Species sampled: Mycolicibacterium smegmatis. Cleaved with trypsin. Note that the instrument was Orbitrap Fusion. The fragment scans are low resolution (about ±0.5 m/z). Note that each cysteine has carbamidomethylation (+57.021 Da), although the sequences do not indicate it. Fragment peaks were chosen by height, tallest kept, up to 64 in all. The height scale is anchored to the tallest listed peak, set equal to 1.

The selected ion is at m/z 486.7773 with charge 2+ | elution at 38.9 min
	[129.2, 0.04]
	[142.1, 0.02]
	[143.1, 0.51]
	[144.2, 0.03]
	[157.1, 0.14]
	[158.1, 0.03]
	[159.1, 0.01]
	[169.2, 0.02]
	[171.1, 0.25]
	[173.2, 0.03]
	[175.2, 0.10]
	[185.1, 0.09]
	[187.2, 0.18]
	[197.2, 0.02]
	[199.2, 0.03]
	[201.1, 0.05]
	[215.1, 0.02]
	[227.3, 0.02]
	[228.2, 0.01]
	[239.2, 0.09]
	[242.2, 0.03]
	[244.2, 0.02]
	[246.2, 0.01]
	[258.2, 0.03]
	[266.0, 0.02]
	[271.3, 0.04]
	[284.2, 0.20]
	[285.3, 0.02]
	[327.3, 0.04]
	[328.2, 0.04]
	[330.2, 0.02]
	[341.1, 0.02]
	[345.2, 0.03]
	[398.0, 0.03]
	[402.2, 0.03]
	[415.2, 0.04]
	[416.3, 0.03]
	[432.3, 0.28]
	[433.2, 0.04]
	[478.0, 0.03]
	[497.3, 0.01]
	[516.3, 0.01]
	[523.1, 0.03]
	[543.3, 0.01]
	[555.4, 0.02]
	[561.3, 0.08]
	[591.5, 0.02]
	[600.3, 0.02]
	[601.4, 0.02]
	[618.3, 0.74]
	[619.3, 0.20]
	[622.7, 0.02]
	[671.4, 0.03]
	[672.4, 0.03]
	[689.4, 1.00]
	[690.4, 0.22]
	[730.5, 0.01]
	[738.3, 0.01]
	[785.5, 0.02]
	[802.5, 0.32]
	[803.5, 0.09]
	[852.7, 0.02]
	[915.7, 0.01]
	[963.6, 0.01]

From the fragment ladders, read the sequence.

The neutral mass calculated from the precursor m/z 486.7773 and charge 2+ is 971.540 Da.

From the C-terminus, the y series, with water plus one proton (19.018) as its origin:
y1 175.2: +156.2 = R
y3 345.2: +170.0 = a gap that could be A + V, or G + L/I
y4 432.3: +87.1 = S
y5 561.3: +129.0 = E
y6 618.3: +57.0 = G
y7 689.4: +71.1 = A
y8 802.5: +113.1 = L/I
What is left from the last y ion to MH+: 170.0 = a gap that could be A + V, or G + L/I

The b ions, taken from the N-terminus, build up from a proton (1.007):
b2 171.1: +170.1 = a gap that could be A + V, or G + L/I
b3 284.2: +113.1 = L/I

Combined: [170.1 Da]LAGES[170.0 Da]R. These steps give only the mass of each gap. L = Leu or Ile.

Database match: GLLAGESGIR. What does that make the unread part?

Gap 170.1 -> GL (170.106)
Gap 170.0 -> GI (170.106)
The peptide's calculated mass is 971.540 Da.

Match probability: 0.99
Peak labels: {"143.1": "a2", "157.1": "y1-H2O", "171.1": "b2", "175.2": "y1", "271.3": "y2-NH3", "284.2": "b3", "328.2": "y3-NH3", "345.2": "y3", "415.2": "y4-NH3", "432.3": "y4", "433.2": "y4 13C", "561.3": "y5", "600.3": "y6-H2O", "601.4": "y6-NH3", "618.3": "y6", "619.3": "y6 13C", "671.4": "y7-H2O", "672.4": "y7-NH3", "689.4": "y7", "690.4": "y7 13C", "785.5": "y8-NH3", "802.5": "y8", "803.5": "y8 13C"}